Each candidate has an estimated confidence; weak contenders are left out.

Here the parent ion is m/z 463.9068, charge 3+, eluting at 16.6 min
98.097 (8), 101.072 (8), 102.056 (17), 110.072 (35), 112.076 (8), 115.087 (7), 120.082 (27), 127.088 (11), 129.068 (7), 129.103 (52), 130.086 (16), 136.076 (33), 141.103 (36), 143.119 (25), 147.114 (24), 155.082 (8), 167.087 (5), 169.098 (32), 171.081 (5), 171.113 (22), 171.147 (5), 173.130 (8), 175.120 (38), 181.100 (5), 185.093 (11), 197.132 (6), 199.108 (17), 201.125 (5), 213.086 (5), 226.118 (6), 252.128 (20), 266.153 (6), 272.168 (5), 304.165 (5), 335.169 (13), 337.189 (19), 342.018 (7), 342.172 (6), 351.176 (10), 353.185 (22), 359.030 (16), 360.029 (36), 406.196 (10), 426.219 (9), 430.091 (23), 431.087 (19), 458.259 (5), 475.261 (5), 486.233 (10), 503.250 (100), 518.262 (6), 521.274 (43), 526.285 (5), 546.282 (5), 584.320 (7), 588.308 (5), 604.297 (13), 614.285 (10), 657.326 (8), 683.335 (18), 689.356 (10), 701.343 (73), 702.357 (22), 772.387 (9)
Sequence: PAPAPSPAPTPAC[Carbamidomethyl]R
Confidence in the match: 99%
Theoretical neutral mass: 1388.6871 Da
Explained intensity: 45%
Cleavages seen: 10 of 13
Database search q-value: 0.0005
Protein match: N-acylglucosamine 2-epimerase (RENBP, P51606)
Precursor neutral mass: 1388.699 Da
Assigned peaks: 141.103: a2, 169.098: b2, 175.120: y1, 252.128: y4 2+, 266.153: b3, 337.189: b4, 342.172: y6-H2O 2+, 351.176: y6 2+, 353.185: int PAPS, 406.196: y3, 426.219: y8-H2O 2+, 503.250: y4, 518.262: y10-H2O 2+, 521.274: b6, 604.297: y5, 683.335: y6-H2O, 689.356: b8, 701.343: y6, 772.387: y7

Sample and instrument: Organism of origin: Homo sapiens. Experimental condition: material: kidney biopsy, formalin-fixed paraffin-embedded; clinical group: focal segmental glomerulosclerosis (children). enzyme=trypsin. Instrument and fragmentation method: Q Exactive HF, HCD.